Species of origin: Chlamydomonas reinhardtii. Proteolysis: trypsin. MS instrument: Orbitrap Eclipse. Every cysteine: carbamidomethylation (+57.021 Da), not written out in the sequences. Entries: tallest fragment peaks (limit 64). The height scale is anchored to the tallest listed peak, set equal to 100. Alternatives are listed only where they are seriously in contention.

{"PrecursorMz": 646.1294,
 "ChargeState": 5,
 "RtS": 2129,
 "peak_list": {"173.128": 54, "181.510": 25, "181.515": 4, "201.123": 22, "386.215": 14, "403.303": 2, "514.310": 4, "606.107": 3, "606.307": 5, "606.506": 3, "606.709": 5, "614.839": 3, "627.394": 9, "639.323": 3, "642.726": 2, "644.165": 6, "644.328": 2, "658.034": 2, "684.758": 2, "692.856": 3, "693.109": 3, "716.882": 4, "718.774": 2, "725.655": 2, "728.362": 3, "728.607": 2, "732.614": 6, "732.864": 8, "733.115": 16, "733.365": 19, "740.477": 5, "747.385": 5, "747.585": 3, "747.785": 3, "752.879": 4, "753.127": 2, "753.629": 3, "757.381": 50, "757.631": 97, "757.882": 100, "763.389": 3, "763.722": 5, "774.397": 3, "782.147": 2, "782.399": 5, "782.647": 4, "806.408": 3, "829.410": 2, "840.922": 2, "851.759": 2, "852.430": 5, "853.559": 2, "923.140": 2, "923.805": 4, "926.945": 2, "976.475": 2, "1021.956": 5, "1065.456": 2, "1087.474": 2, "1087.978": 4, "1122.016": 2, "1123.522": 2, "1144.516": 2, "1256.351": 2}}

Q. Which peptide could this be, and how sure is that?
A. TVVCTIHQPNREIMDGFDEMLLLKPGGR
Assignment confidence: 99%

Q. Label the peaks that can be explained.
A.
y4+	386.22
y5+	514.31
y6+	627.39
y7+	740.48
y8+	853.56
y11++	614.84
y13++	716.88
y14++	774.40
y20+++	763.39
y22+++	851.76
y24+++	923.14
y25+++	976.48
y26^5	606.11
b2+	201.12
b19++	1122.02
a2+	173.13
parent-NH3^5	642.73
y26^5 iso1	606.31
y26^5 iso2	606.51
y26^5 iso3	606.71
y20+++ iso1	763.72